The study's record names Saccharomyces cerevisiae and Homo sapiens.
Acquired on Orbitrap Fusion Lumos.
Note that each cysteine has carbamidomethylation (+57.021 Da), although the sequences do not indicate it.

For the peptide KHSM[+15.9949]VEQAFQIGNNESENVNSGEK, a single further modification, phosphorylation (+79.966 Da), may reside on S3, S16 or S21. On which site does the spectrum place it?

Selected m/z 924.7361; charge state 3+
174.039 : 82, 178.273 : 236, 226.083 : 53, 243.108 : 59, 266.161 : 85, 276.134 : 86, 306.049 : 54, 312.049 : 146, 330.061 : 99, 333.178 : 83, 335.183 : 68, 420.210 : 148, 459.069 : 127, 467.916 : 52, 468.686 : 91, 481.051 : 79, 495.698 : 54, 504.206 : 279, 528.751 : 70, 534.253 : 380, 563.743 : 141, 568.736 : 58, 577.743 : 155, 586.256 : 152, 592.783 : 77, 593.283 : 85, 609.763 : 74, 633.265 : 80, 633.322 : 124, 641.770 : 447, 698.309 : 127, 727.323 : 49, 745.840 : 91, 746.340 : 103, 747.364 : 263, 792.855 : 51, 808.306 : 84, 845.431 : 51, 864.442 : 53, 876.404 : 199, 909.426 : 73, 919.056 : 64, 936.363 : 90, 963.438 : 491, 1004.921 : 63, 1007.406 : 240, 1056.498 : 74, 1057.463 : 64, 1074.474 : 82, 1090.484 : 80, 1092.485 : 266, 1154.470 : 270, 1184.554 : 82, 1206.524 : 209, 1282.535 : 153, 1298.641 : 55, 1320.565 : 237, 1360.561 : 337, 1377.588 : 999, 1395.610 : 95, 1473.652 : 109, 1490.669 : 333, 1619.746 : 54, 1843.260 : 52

site: S3 | peptide: KHS[+79.9663]M[+15.9949]VEQAFQIGNNESENVNSGEK. The site that agrees with b10++ at 641.770, y9 at 963.438 and y13 at 1377.588 is S3 and not S16. Ion evidence (b10++ at 641.770, y9 at 963.438 and y13 at 1377.588) fits S3, not S21.

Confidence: 0.99
Ion assignments: 266.16 = b2, 276.13 = internal FQ, 333.18 = y3, 335.18 = b3-H3PO4, 420.21 = y4, 468.69 = b7++, 495.70 = b8-NH3++, 504.21 = b8++, 528.75 = b9-H3PO4++, 534.25 = y5, 568.74 = b9-H2O++, 577.74 = b9++, 592.78 = b10-H3PO4++, 593.28 = b10-H3PO4++ isotope, 633.32 = y6, 641.77 = b10++, 698.31 = b11++, 745.84 = y14++, 746.34 = y14++ isotope, 747.36 = y7, 808.31 = b6, 876.40 = y8, 909.43 = b8-H3PO4, 919.06 = p-NH3+++, 936.36 = b7, 963.44 = y9, 1004.92 = b17-NH3++, 1007.41 = b8, 1056.50 = b9-H3PO4, 1074.47 = y10-H2O, 1090.48 = b9-CH4SO, 1092.49 = y10, 1154.47 = b9, 1184.55 = b10-H3PO4, 1206.52 = y11, 1282.54 = b10, 1320.57 = y12, 1360.56 = y13-NH3, 1377.59 = y13, 1395.61 = b11, 1473.65 = y14-NH3, 1490.67 = y14